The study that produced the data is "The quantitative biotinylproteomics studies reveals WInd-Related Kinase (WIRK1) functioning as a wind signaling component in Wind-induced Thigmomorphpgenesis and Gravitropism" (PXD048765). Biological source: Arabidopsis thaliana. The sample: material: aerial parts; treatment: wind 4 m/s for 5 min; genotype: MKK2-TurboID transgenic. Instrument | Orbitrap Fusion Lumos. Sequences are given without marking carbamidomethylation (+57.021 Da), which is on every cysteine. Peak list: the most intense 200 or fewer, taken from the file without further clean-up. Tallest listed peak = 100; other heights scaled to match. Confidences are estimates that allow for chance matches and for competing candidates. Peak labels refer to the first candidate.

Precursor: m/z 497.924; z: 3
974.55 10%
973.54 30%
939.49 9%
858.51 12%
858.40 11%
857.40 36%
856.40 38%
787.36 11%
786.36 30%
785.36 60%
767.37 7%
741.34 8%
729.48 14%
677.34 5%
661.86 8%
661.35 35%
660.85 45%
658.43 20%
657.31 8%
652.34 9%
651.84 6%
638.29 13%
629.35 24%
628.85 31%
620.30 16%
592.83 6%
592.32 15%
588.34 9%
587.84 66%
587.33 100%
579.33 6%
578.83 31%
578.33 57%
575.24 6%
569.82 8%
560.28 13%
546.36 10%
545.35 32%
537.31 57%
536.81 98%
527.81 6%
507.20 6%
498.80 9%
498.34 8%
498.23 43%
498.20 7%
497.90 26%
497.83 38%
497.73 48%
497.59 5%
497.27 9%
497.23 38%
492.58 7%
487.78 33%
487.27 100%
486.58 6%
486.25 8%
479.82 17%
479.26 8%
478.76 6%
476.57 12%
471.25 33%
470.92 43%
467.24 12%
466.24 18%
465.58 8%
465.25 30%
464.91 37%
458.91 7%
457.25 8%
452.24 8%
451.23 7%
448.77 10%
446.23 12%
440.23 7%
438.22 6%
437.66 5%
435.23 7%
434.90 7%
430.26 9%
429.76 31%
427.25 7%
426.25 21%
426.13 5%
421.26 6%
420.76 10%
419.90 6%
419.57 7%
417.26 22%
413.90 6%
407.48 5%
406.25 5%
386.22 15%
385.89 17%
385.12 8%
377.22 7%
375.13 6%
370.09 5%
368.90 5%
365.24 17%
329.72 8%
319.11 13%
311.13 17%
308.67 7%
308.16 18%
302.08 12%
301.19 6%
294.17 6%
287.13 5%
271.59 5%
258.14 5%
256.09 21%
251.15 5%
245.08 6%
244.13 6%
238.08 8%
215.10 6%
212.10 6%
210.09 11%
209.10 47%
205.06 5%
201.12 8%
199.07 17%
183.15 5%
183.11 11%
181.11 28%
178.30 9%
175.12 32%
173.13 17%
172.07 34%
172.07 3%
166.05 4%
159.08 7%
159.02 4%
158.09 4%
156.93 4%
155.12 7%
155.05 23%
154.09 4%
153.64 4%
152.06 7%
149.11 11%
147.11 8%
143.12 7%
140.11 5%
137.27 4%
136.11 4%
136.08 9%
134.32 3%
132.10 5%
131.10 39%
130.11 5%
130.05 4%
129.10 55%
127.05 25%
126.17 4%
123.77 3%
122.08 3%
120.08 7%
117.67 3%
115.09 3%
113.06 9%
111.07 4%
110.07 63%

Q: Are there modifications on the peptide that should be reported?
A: Yes. The peptide carries the following: oxidation on M3.

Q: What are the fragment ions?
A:
155.05 → b2-17
158.09 → y1-17
172.07 → b2
173.13 → int. TV-28
175.12 → y1
183.11 → int. TV-18
201.12 → int. TV
215.10 → int. VD
245.08 → int. DE
302.08 → b3-17
319.11 → b3
329.72 → y5^2
365.24 → y6^2
417.26 → y3
420.76 → y7-18^2
421.26 → y7-18^2 isotope
429.76 → y7^2
430.26 → y7^2 isotope
478.76 → y8-17^2
487.27 → y8^2
487.78 → y8^2 isotope
536.81 → y9^2
537.31 → y9^2 isotope
545.35 → y4
546.36 → y4 isotope
578.33 → y10-18^2
578.83 → y10-18^2 isotope
579.33 → y10-18^2 2nd isotope
587.33 → y10^2
587.84 → y10^2 isotope
588.34 → y10^2 2nd isotope
628.85 → y11-64^2
629.35 → y11-64^2 isotope
651.84 → y11-18^2
652.34 → y11-17^2
658.43 → y5
660.85 → y11^2
661.35 → y11^2 isotope
661.86 → y11^2 2nd isotope
729.48 → y6
858.51 → y7
973.54 → y8
974.55 → y8 isotope

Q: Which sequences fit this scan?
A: GNM[+15.9949]TVDEALKNKR
Confidence: confident

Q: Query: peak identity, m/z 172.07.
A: m/z 172.07 corresponds to b2, i.e. the first 2 residues (GN), charge 1+.

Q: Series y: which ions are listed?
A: y1, y3, y4, y5, y6, y7, y8, y9, y10 and y11.

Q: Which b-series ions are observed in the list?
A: b2 and b3.

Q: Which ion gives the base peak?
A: That peak, m/z 587.33, is y10^2: the last 10 residues (TVDEALKNKR), charge 2+.